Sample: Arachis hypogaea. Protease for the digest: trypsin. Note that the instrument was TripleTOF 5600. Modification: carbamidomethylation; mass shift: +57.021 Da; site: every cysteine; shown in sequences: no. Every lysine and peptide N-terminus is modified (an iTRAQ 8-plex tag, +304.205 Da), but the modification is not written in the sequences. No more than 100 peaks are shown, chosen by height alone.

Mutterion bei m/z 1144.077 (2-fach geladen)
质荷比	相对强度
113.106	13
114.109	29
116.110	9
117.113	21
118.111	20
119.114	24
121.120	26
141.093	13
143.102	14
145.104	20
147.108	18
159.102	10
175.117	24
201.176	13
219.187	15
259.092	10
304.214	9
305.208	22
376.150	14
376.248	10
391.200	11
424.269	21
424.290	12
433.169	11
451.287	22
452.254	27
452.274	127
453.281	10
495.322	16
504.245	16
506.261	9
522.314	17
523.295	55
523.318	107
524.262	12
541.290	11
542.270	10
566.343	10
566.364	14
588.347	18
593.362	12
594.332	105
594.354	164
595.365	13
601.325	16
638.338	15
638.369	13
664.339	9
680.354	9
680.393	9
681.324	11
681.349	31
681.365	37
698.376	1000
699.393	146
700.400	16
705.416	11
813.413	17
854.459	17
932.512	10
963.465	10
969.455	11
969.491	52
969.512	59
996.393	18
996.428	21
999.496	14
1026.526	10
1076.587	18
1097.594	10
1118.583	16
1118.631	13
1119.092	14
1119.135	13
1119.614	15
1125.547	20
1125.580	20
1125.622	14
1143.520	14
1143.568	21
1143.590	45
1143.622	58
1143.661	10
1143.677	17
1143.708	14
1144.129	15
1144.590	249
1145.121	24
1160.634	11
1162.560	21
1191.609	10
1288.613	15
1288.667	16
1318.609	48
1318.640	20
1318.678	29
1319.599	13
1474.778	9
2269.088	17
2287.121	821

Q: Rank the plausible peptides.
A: FAAPYDGVYWDPPLSER
Match confidence: confident
Also possible: none

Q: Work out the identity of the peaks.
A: 175.117 y1 | 391.200 y3 | 601.325 y5 | 698.376 y6 | 813.413 y7 | 999.496 y8 | 1162.560 y9 | 1318.640 y11 | 452.274 b1 | 523.318 b2 | 594.354 b3 | 854.459 b5 | 969.491 b6 | 1026.526 b7 | 1125.580 b8 | 1288.667 b9 | 681.349 y6-NH3 | 424.290 a1 | 495.322 a2 | 566.364 a3 | 1097.594 a8 | 2287.121 prec | 376.150 int(PYD) | 433.169 int(PYDG) | 113.106 reporter ion | 114.109 reporter ion | 116.110 reporter ion | 117.113 reporter ion | 118.111 reporter ion | 119.114 reporter ion | 121.120 reporter ion | 453.281 b1 isotope

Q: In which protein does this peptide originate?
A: 1,4-alpha-glucan-branching enzyme 1, chloroplastic/amyloplastic (Ahy_A08g037742, A0A445BRM6), residues 225 to 241 (other genes whose proteins hold it: 1).

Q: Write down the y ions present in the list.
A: y1, y3, y5, y6, y7, y8, y9 and y11.

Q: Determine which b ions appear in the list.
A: b1, b2, b3, b5, b6, b7, b8 and b9.